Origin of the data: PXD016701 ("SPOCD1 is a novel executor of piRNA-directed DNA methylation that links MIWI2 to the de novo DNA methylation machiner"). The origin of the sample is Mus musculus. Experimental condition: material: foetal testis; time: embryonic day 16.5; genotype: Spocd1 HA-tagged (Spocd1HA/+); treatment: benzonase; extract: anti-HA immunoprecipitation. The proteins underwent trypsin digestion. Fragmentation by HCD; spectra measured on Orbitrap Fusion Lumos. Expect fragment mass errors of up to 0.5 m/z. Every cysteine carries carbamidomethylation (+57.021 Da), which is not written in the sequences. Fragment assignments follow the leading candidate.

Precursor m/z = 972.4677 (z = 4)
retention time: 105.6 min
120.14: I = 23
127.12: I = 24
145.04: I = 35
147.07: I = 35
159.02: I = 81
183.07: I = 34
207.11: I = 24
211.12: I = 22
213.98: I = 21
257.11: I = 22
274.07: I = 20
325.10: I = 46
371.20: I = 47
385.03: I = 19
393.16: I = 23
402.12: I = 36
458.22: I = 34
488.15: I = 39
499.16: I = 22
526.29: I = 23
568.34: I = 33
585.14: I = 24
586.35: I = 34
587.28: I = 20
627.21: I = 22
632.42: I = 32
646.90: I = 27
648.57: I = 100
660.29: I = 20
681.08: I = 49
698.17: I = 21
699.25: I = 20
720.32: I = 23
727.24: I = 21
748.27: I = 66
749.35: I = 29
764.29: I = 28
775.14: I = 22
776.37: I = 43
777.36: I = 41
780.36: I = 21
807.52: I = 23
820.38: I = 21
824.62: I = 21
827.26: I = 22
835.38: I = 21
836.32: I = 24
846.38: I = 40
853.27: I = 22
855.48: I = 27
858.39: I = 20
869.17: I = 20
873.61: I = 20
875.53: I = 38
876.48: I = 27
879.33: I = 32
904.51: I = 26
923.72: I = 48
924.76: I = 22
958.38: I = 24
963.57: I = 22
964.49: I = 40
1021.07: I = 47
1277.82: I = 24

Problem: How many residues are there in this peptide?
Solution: 36 residues long.

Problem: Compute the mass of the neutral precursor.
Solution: It is 3885.842 Da, since (m/z − 1.00728) × 4 gives that value.

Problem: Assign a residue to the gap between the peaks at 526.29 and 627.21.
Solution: Between the peaks lies a gap of 100.92, matching threonine (T), for which the residue mass is 101.05.

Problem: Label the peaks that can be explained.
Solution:
m/z 147.07: y1
m/z 159.02: W immonium
m/z 371.20: b3
m/z 458.22: b4
m/z 526.29: y4
m/z 586.35: b5
m/z 627.21: y5
m/z 646.90: y12^2+
m/z 648.57: y19^3+
m/z 764.29: y6
m/z 775.14: y15^2+
m/z 824.62: y16^2+
m/z 835.38: y7
m/z 846.38: b7
m/z 923.72: y18^2+
m/z 964.49: y8
m/z 1277.82: y25^2+

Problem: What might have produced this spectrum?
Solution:
1. AIWSQPYPTCEPLSCGPPPTVANAVATGEAHTYESK | 0.90

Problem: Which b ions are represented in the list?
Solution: b3, b4, b5 and b7.